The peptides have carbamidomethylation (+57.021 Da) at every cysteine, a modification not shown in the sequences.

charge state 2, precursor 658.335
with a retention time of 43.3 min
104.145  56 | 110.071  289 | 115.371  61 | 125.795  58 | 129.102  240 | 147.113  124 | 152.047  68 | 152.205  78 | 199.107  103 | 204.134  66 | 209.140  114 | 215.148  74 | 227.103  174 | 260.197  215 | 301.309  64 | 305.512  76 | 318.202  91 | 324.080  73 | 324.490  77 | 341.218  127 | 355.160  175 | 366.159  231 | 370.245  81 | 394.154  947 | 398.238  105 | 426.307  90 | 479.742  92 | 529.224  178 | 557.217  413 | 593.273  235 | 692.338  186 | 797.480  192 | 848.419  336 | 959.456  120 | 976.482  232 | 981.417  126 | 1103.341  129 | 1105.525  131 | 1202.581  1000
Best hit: IPEQGVVNW(diox)NK
Match probability: 85%
Mods: dioxidation on W9 | Molecular formula: C58H90N16O19 | Monoisotopic mass: 1314.6568 Da | Share of listed intensity explained: 38% | Backbone bonds with an ion: 7 of 10 | Measured neutral mass: 1314.655 Da | Residues the ladder does not order: G5-V6, N8-N10
Fragment assignments:
147.113  y1
593.273  y4
692.338  y5
848.419  y7
976.482  y8
1105.525  y9
1202.581  y10
129.102  y1-H2O
959.456  y8-NH3
355.160  int(PEQ)

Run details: Species: Apis mellifera. Recorded for this sample: material: crude venom. The peptides come from proteins digested with trypsin. These spectra were measured on Q Exactive HF-X.